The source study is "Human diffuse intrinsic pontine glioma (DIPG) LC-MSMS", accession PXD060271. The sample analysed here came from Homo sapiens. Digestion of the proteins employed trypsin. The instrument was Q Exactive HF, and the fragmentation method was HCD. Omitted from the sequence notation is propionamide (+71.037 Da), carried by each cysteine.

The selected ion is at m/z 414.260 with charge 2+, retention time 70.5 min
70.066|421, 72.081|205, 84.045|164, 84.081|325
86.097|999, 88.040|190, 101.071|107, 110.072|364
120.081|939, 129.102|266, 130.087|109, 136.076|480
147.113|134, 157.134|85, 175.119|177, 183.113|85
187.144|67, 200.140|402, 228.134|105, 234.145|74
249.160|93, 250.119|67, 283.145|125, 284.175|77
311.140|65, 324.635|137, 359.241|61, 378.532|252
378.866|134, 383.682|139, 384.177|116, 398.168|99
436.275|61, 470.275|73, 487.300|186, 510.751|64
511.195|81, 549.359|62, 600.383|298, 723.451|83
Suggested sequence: NLLQALR
Estimated confidence: fairly confident
Mods: none
Chemical formula: C36H66N12O10
Calculated mass: 826.5025 Da
Protein: 3'-5' RNA nuclease TATDN2 (TATDN2, Q93075)
Protein positions: 578-584
Protein's organism: Homo sapiens
Precursor neutral mass: 826.505 Da
Peak assignments: Imm-Q-NH3 (84.045), Imm-L/I (86.097), Imm-Q (101.071), y1 (175.119), a2 (200.140), b2 (228.134), y3 (359.241), y4-NH3 (470.275), y4 (487.300), y5 (600.383)